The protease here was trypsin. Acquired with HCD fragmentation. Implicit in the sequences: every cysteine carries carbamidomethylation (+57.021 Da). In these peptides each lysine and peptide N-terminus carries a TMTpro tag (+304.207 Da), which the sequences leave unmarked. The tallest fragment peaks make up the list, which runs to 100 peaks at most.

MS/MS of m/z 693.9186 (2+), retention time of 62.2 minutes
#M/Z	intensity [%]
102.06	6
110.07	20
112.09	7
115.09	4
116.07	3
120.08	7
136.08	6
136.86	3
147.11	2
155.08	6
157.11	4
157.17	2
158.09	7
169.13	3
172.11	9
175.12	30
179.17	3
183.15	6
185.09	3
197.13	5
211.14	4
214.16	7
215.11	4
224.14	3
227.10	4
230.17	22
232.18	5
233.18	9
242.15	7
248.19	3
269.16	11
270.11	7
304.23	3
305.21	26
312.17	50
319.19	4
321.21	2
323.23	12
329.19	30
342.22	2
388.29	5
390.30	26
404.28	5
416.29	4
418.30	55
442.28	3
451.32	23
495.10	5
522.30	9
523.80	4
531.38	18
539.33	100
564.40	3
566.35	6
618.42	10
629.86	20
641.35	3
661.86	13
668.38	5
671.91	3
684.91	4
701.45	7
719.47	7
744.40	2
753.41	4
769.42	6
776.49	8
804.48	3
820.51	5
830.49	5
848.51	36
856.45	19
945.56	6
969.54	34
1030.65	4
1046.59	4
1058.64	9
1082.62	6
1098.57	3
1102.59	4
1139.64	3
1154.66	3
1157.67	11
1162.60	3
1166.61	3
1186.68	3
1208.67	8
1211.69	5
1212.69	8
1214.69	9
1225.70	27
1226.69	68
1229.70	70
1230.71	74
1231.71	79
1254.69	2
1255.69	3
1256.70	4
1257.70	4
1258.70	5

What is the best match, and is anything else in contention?
IISTEPLPGR (confidence 0.99)

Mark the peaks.
E immonium = 102.06 | R-NH3 immonium = 112.09 | y1-H2O+ = 157.11 | y1-NH3+ = 158.09 | y1+ = 175.12 | y2-NH3+ = 215.11 | tag ion = 305.21 | y3-NH3+ = 312.17 | y3+ = 329.19 | a1+ = 390.30 | b1+ = 418.30 | y4+ = 442.28 | y5-NH3+ = 522.30 | b2+ = 531.38 | y5+ = 539.33 | b3+ = 618.42 | y6+ = 668.38 | precursor-H2O++ = 684.91 | b4-H2O+ = 701.45 | b4+ = 719.47 | y7+ = 769.42 | a5+ = 820.51 | b5-H2O+ = 830.49 | b5+ = 848.51 | y8+ = 856.45 | b6+ = 945.56 | y9+ = 969.54 | a7+ = 1030.65 | b7+ = 1058.64

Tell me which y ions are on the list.
y1, y3, y4, y5, y6, y7, y8 and y9.